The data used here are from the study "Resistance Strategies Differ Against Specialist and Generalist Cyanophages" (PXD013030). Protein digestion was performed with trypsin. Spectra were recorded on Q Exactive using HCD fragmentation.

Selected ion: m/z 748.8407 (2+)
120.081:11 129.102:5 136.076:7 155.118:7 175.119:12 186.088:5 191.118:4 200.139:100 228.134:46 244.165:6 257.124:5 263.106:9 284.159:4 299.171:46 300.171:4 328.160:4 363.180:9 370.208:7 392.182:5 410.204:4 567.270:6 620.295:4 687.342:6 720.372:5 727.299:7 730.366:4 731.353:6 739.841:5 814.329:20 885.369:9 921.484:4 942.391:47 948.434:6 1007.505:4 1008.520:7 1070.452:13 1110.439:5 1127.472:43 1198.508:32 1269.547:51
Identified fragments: imm. F = 120.081 | y1 = 175.119 | int(GQ) = 186.088 | a2 = 200.139 | b2 = 228.134 | int(AGQ) = 257.124 | b3 = 299.171 | int(AAGQ) = 328.160 | y3 = 363.180 | b4 = 370.208 | y5 = 567.270 | y6 = 727.299 | precursor-H2O++ = 739.841 | y7 = 814.329 | y8 = 885.369 | y9 = 942.391 | y10 = 1070.452 | y11-NH3 = 1110.439 | y11 = 1127.472 | y12 = 1198.508 | y13 = 1269.547
Plausible peptides: {"(cam)-GIAAGQGASC(cam)GFGMR": 0.65}
Precursor neutral mass: 1495.667 Da